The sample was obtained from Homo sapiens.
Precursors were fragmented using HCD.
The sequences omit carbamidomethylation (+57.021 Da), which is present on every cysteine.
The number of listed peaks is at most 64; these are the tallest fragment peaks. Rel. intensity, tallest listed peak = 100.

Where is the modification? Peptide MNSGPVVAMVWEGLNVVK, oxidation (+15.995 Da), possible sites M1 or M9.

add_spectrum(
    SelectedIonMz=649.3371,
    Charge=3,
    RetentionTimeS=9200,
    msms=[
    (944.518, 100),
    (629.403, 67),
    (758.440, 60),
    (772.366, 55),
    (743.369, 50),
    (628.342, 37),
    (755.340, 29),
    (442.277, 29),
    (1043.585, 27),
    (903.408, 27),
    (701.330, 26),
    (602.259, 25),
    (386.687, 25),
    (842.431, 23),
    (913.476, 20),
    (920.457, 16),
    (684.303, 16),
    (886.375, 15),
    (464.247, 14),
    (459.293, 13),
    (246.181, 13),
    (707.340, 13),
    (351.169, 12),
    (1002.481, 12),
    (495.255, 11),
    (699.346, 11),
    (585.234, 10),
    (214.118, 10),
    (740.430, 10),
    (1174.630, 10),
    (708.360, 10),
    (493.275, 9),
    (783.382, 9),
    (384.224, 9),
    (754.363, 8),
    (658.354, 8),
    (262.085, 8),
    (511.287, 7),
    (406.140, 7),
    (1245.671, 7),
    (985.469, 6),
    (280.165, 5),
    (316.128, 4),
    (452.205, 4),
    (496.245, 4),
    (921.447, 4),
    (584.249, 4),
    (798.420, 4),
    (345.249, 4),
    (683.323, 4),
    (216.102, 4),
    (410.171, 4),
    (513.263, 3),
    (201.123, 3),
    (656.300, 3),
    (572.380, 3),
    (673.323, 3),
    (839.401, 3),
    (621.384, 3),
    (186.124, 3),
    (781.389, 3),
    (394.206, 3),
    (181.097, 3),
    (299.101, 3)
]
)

Result: site M1, M[Oxidation]NSGPVVAMVWEGLNVVK. The fragment evidence, b6 at 602.259, b7 at 701.330 and b8 at 772.366, agrees with M1 but not with M9.

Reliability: 99%
Ion assignments: {"186.12": "int. NV-CO", "214.12": "int. NV", "246.18": "y2", "262.09": "b2", "316.13": "int. WE", "345.25": "y3", "384.22": "int. GLNV", "406.14": "b4", "459.29": "y4", "464.25": "y8-NH3²⁺", "572.38": "y5", "584.25": "b6-H2O", "585.23": "b6-NH3", "602.26": "b6", "629.40": "y6", "683.32": "b7-H2O", "684.30": "b7-NH3", "701.33": "b7", "740.43": "y7-H2O", "754.36": "b8-H2O", "755.34": "b8-NH3", "758.44": "y7", "772.37": "b8", "886.38": "b9-NH3", "903.41": "b9", "944.52": "y8", "1002.48": "b10", "1043.59": "y9", "1174.63": "y10", "1245.67": "y11"}